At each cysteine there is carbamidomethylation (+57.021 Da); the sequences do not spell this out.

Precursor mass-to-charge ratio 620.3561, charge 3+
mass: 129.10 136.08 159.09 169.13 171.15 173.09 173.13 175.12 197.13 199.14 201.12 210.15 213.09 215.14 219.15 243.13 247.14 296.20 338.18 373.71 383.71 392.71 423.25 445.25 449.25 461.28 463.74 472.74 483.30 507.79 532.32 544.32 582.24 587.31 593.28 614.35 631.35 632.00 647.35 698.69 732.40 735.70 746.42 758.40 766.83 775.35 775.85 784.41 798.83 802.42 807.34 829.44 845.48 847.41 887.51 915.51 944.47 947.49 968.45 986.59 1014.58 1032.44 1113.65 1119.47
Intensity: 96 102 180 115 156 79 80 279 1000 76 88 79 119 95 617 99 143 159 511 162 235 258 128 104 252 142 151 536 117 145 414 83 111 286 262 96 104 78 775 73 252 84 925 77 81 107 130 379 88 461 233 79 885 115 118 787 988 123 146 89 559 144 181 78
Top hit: RIVNMTSLVVVDASAKR (confidence 0.99)
Modifications: none
Chemical formula: C79H143N25O24S
Precursor error: +0.3 ppm
Share of listed intensity explained: 48%
Cleavages seen: 10 of 16
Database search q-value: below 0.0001
Source protein: Malic enzyme (NAD-binding) (maeA, Q0K6Z3)
Position in protein: 758-774
Protein's organism: Cupriavidus necator
Measured neutral mass: 1858.046 Da
Fragment matches:
746.42	y7
845.48	y8
915.51	b8
647.35	y6
1014.58	b9
802.42	b7
532.32	y5
784.41	b7-H2O
175.12	y1
392.71	b7-H2O++
449.25	b8-H2O++
1113.65	b10
373.71	y7++
171.15	internal VV-CO
507.79	b9++
461.28	y4
423.25	y8++
887.51	a8
483.30	b4
614.35	b5
986.59	a9
201.12	internal SL
173.13	internal SL-CO
199.14	internal VV

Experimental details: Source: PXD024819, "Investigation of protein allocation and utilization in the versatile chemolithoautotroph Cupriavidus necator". Organism of origin: Cupriavidus necator H16. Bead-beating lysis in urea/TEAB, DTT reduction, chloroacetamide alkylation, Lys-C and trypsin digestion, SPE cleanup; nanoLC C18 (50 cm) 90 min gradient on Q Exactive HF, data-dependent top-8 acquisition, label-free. Sample details: strain: H16 (DSM 428); genome: GCA_000009285.2; material: whole cells; setting: chemostat steady state; medium: minimal medium, ammonium limitation (fructose carbon source); dilution rate: 0.20 per hour. Proteolytic enzyme: trypsin. Data were collected with HCD fragmentation on Q Exactive HF.